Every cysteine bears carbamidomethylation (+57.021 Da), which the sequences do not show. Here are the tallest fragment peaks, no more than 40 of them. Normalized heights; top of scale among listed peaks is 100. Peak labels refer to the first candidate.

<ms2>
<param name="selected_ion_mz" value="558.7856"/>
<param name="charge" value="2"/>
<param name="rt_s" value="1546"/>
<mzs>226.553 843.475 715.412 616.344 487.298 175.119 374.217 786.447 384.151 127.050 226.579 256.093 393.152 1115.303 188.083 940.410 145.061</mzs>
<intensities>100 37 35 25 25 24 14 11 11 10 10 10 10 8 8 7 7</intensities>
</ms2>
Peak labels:
175.12	y1 +R
374.22	y3 +AQ
487.30	y4 +L
616.34	y5 +E
715.41	y6 +V
786.45	y7 +A
843.48	y8 +G
145.06	b2 +GS
127.05	b2-H2O
256.09	b3-H2O
384.15	b5-H2O
Interpretation: GSEGAVELAQR
Match probability: 0.99
Chemical formula: C45H77N15O18; Monoisotopic mass: 1115.5571 Da; Precursor error: -0.4 ppm; Intensity explained: 60%; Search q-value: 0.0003; Protein match: Formate--tetrahydrofolate ligase (fhs, A0A1M7TD62); Position in protein: 408-418; Protein's organism: Fervidobacterium gondwanense; Precursor neutral mass: 1115.557 Da; Residues the ladder does not order: G1-S2, A9-Q10

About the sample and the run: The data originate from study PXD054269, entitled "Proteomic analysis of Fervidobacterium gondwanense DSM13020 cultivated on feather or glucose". The analysed material came from Fervidobacterium gondwanense DSM 13020. Proteins extracted by bead-beating, short SDS-PAGE migration, single band excised, cysteine alkylation, trypsin digestion; peptides analysed on Orbitrap Exploris 480 in data-dependent mode; spectral counting quantification. For digestion, trypsin was used. Instrument of acquisition: Orbitrap Exploris 480.